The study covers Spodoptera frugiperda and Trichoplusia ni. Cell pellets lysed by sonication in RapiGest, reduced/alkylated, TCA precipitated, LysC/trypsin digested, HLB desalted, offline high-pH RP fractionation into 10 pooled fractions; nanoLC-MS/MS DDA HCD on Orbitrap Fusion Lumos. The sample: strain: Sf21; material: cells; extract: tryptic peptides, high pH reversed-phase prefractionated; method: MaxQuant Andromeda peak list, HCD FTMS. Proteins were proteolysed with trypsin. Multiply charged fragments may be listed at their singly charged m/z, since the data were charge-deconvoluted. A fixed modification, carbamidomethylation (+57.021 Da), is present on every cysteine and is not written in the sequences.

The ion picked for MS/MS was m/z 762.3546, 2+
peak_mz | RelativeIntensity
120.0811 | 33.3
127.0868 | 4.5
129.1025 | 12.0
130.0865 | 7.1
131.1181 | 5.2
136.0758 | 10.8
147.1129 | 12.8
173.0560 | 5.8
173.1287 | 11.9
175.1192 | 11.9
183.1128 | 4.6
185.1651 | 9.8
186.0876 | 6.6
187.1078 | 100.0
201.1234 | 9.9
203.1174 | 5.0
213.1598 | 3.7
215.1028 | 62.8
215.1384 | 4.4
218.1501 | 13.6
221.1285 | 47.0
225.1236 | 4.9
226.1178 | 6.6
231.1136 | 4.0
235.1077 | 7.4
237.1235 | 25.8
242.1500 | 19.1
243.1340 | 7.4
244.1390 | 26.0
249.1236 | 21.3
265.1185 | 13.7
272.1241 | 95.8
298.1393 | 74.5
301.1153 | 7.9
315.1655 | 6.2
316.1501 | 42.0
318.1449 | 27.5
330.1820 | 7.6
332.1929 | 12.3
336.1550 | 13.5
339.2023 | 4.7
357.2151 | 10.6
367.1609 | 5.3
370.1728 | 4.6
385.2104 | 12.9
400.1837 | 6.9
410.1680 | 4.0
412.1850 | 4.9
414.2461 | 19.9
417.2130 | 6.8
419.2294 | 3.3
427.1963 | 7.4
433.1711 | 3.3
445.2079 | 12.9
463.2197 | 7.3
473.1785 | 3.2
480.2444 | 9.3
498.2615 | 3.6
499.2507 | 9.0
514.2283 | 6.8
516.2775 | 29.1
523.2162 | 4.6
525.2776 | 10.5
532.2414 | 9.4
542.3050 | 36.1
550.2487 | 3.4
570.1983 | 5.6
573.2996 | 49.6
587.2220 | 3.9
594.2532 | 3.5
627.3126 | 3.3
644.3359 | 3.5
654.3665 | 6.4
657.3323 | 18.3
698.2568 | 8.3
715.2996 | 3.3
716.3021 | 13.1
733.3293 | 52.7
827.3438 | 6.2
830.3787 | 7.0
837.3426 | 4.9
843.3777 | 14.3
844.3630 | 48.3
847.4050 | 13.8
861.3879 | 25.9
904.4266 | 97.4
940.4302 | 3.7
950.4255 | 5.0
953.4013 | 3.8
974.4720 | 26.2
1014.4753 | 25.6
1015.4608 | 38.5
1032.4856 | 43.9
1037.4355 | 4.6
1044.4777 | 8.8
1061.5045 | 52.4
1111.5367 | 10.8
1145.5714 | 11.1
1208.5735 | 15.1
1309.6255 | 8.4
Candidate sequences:
1. DVTFSIQCGPSNAK [0.90]
Modified residues: only the fixed ones
Bond coverage: 12 of 13
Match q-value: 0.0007
Measured neutral mass: 1522.695 Da
Fragment matches: 120.08 = imm(F); 129.10 = y1-18; 130.09 = y1-17; 147.11 = y1; 186.09 = internal NA; 187.11 = a2; 201.12 = y2-17; 215.10 = b2; 218.15 = y2; 221.13 = internal TF-28; 231.11 = internal TF-18; 235.11 = internal FS; 242.15 = internal IQ; 249.12 = internal TF; 298.14 = b3-18; 315.17 = y3-17; 316.15 = b3; 318.14 = internal TFS-18; 332.19 = y3; 336.16 = internal TFS; 370.17 = internal PSNA; 419.23 = y4; 445.21 = b4-18; 463.22 = b4; 499.25 = y5-17; 516.28 = y5; 532.24 = b5-18; 550.25 = b5; 573.30 = y6; 716.30 = y7-17; 733.33 = y7; 843.38 = y8-18; 844.36 = y8-17; 861.39 = y8; 974.47 = y9; 1044.48 = y10-17; 1061.50 = y10; 1208.57 = y11; 1309.63 = y12